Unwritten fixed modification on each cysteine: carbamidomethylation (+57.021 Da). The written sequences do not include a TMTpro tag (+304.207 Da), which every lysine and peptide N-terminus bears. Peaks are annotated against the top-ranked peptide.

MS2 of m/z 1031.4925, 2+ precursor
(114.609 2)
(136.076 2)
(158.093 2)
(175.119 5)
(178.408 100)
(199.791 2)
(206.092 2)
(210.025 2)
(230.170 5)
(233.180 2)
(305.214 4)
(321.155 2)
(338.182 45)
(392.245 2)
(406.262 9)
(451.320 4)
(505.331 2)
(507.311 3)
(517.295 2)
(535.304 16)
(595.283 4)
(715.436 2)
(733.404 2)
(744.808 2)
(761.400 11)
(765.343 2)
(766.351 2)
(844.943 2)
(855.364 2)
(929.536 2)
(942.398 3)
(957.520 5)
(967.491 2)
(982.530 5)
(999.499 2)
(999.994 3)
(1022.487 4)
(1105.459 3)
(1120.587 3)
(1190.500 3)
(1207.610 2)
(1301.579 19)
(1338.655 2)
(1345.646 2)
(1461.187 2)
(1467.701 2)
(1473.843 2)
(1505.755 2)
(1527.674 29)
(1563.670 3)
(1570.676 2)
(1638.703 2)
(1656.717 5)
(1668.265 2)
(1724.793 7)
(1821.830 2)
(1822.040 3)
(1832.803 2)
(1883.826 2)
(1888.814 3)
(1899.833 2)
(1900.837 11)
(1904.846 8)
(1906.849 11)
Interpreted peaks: 175.119 -> y1 | 338.182 -> y2 | 595.283 -> y5 | 855.364 -> y7 | 942.398 -> y8 | 1105.459 -> y9 | 1301.579 -> y11 | 1527.674 -> y13 | 1656.717 -> y14 | 406.262 -> b1 | 535.304 -> b2 | 761.400 -> b4 | 957.520 -> b6 | 1120.587 -> b7 | 1207.610 -> b8 | 1338.655 -> b9 | 1467.701 -> b10 | 1724.793 -> b13 | 158.093 -> y1-NH3 | 321.155 -> y2-NH3 | 1638.703 -> y14-H2O | 517.295 -> b2-H2O | 507.311 -> a2 | 733.404 -> a4 | 1022.487 -> precursor-H2O++ | 136.076 -> imm Y | 305.214 -> intact tag
Proposed peptide: TEPEPVYSMEAADYR (near certain, 99%)
Modified residues: only the fixed ones | Intensity explained: 49% | Bond coverage: 10 of 14 | Neutral mass: 2060.970 Da | Cleavage: one end was not made by the enzyme

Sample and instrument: Biological source: Homo sapiens. Sample conditions: strain: HCT116; material: cell lysate; extract: soluble fraction after 48-58 °C heat gradient; multiplexed treatments: water control, O-acetyl-ADP-ribose, ADP-ribose, nicotinamide, NAD, AMP (1 mM each). The proteins were cleaved with trypsin. Which instrument and fragmentation? Orbitrap Fusion Lumos and HCD.